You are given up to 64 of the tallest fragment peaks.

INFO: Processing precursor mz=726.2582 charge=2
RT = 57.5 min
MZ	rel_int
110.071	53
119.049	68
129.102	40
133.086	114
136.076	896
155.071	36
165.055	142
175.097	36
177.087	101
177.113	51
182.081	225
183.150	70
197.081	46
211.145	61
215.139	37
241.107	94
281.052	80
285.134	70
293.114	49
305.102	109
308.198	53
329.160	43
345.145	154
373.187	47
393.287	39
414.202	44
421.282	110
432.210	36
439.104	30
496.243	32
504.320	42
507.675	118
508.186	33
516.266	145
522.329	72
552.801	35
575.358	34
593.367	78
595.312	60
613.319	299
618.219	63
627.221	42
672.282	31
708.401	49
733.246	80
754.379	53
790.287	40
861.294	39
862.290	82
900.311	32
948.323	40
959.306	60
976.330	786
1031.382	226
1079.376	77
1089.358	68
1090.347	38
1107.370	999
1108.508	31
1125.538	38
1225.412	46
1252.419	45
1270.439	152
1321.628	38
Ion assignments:
- 110.07: Imm-H
- 136.08: Imm-Y
- 182.08: y1+
- 345.15: y2+
- 618.22: b5+
- 733.25: b6+
- 862.29: b7+
- 959.31: b8-NH3+
- 976.33: b8+
- 1079.38: a9+
- 1089.36: b9-H2O+
- 1090.35: b9-NH3+
- 1107.37: b9+
- 1252.42: b10-H2O+
- 1270.44: b10+
Peptide call: DSDYHDENMYY, confident, 99%
PTMs: none | Molecular formula: C62H78N14O25S | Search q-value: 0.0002 | From protein: CCR4-NOT transcription complex subunit 2 (CNOT2, Q9NZN8) | Location: 34-44 | Species: Homo sapiens | Precursor neutral mass: 1450.502 Da | Stretches of unproven order: D1-H5

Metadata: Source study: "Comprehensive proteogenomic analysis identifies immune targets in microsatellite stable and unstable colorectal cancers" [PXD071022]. The sample was taken from Homo sapiens. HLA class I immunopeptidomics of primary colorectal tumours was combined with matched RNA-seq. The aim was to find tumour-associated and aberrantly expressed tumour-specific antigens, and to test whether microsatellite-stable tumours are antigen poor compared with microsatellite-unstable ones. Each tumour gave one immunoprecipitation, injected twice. These peptides were analyzed without prior protease digestion. MS used: Orbitrap Ascend.